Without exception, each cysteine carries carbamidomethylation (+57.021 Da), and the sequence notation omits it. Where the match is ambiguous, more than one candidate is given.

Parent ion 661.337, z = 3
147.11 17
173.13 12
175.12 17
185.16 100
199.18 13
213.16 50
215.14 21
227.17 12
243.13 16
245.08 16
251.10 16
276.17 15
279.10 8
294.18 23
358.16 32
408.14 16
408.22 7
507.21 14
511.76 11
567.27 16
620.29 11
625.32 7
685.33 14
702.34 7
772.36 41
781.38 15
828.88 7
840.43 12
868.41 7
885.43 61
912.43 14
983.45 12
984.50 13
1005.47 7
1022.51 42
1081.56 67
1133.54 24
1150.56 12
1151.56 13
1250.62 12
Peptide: IVIEDYVQHLSNYNFK (99%)
Mods: none | Formula: C92H136N22O27 | Matched intensity: 72% | Bonds covered: 11 of 15 | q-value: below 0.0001 | Measured neutral mass: 1980.989 Da | Residues the ladder does not order: I1-V2, E4-Y6, N12-Y13
Annotated peaks: y1 (147.11), y2 (294.18), y3 (408.22), y5 (685.33), y6 (772.36), y7 (885.43), y8 (1022.51), y8^2 (511.76), y9 (1150.56), y10^2 (625.32), y13^2 (828.88), b2 (213.16), y7-NH3 (868.41), y8-NH3 (1005.47), y9-NH3 (1133.54), y9-NH3^2 (567.27), a2 (185.16), IE-CO internal (215.14), IE internal (243.13), ED internal (245.08), DY-CO internal (251.10), DY internal (279.10), IED internal (358.16), EDY internal (408.14), EDYV internal (507.21), y9 iso1 (1151.56)

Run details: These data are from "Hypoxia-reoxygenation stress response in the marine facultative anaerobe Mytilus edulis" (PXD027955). The sample was taken from Mytilus edulis. Experimental condition: material: digestive gland mitochondria; extract: phosphoprotein enrichment; treatment: hypoxia-reoxygenation (10 min anoxia, 15 min reoxygenation). Proteins were cut into peptides with trypsin. MS/MS acquired on Q Exactive.